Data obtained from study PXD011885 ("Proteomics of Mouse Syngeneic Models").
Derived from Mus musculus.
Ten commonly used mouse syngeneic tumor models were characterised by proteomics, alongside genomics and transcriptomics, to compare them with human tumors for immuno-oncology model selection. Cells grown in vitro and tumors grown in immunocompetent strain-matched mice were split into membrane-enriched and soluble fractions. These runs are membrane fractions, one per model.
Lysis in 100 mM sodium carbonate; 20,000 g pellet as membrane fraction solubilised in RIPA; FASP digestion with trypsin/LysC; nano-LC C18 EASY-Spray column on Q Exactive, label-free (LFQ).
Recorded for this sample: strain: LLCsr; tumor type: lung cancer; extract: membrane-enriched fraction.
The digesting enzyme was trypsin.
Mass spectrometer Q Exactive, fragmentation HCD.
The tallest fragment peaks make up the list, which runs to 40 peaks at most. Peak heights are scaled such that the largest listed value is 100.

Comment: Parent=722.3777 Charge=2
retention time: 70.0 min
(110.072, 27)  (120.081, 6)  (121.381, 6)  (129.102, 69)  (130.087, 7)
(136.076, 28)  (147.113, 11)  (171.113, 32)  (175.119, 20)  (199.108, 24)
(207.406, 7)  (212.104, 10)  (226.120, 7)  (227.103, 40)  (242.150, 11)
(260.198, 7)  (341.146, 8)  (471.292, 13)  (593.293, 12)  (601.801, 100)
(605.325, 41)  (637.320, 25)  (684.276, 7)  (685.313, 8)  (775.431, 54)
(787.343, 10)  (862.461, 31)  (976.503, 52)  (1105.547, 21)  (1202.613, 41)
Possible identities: {"LGAPENSGISTLER": 0.99}
Modified residues: none; Calculated mass: 1442.7365 Da; Precursor error: +3.0 ppm; Explained intensity: 65%; Backbone bonds with an ion: 8 of 13; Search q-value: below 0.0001; From protein: FERM, ARHGEF and pleckstrin domain-containing protein 1 (Farp1, F8VPU2); Protein positions: 14-27; Protein's organism: Mus musculus; Measured neutral mass: 1442.741 Da; Residues whose order the peaks leave open: L1-G2, G8-I9, S10-E13
Peak annotations: b2+ (171.11); y1+ (175.12); internal-PE-CO (199.11); internal-GAP (226.12); internal-PE (227.10); b3+ (242.15); internal-PEN (341.15); y11-NH3++ (593.29); y11++ (601.80); y5+ (605.33); y12++ (637.32); y7+ (775.43); y8+ (862.46); y9+ (976.50); y10+ (1105.55)